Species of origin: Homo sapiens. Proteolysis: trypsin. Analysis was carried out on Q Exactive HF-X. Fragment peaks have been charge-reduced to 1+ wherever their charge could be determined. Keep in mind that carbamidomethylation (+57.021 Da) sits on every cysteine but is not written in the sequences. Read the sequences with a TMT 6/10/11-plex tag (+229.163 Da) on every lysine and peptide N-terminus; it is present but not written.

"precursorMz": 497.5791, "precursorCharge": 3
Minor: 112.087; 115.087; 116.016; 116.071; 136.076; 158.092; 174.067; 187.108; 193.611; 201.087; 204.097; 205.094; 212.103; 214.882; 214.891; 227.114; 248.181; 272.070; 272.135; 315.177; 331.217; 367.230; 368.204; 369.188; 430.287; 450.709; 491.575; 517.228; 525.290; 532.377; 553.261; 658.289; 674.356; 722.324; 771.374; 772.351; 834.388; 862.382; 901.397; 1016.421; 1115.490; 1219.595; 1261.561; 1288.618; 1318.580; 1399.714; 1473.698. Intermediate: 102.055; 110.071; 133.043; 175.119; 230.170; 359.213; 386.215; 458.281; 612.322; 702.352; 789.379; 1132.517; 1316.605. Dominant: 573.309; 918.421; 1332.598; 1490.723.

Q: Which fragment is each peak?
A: [(102.055, "imm(E)"), (112.087, "imm(R-NH3)"), (133.043, "imm(C(cam))"), (158.092, "y1-NH3"), (175.119, "y1"), (193.611, "y3^2"), (212.103, "PN internal"), (230.170, "cleaved tag"), (272.135, "y2-NH3"), (315.177, "y5^2"), (331.217, "a1"), (359.213, "b1"), (368.204, "y3-H2O"), (369.188, "y3-NH3"), (386.215, "y3"), (430.287, "a2"), (450.709, "y7-H2O^2"), (458.281, "b2"), (491.575, "parent-H2O^3"), (517.228, "y8^2"), (525.290, "y4-NH3"), (553.261, "b7^2"), (573.309, "b3"), (612.322, "y5-NH3"), (674.356, "a4"), (702.352, "b4"), (771.374, "y6-H2O"), (772.351, "y6-NH3"), (789.379, "y6"), (834.388, "a5"), (862.382, "b5"), (901.397, "y7-NH3"), (918.421, "y7"), (1016.421, "y8-NH3"), (1115.490, "y9-NH3"), (1132.517, "y9"), (1288.618, "a9"), (1316.605, "b9"), (1490.723, "parent")]

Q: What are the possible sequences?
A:
1. EVDECSRPNR - high

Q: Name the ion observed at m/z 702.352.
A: Ion b4 is the peak at m/z 702.352: the first 4 residues (EVDE), charge 1+.